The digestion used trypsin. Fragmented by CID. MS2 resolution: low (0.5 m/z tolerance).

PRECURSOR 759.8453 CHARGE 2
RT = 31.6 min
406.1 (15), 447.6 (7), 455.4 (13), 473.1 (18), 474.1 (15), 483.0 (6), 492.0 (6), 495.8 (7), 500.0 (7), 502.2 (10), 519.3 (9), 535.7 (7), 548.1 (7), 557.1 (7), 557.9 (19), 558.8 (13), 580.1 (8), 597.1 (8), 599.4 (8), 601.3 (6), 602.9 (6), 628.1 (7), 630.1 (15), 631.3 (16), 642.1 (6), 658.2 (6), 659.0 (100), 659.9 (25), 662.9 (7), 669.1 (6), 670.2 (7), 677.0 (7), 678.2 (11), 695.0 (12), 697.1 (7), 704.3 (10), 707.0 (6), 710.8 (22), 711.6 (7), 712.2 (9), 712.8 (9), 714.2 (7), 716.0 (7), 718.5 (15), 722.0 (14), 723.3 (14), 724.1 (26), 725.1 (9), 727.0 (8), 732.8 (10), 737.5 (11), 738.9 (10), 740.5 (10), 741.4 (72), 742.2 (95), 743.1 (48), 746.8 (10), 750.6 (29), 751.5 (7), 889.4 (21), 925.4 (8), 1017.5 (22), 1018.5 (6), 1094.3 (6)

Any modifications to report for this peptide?
None to report.

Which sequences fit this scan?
{"SDPAMQNANAIDGSK": 0.99}

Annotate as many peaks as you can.
406.1,y4+
519.3,y5+
704.3,y7+
889.4,y9+
1017.5,y10+
659.0,y13++
502.2,b5+
630.1,b6+
750.6,precursor-H2O++
1018.5,y10+ M+1

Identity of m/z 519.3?
At m/z 519.3: y5+, corresponding to the last 5 residues (IDGSK), charge 1+.